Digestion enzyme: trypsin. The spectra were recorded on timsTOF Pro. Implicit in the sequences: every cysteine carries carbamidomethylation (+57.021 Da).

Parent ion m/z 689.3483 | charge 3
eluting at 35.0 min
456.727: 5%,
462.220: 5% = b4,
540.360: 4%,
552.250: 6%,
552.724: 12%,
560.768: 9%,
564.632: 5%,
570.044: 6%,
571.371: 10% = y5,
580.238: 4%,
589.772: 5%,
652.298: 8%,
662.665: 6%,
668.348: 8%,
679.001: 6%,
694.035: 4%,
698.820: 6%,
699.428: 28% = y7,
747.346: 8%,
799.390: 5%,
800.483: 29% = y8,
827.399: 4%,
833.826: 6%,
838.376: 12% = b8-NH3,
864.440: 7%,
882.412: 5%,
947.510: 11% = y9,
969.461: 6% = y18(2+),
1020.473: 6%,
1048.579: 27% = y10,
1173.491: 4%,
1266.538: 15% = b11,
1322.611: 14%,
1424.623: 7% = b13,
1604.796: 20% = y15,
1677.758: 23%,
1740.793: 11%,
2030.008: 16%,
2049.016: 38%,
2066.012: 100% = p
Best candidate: KFADHQAGYTM(+15.99)TGAPTIIK
P(correct): 90%
Molecular formula: C92H144N24O28S; Explained intensity: 53%; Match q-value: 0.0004; Neutral mass: 2065.023 Da; Residues the ladder does not order: F2-D4, H5-Y9, P15-K19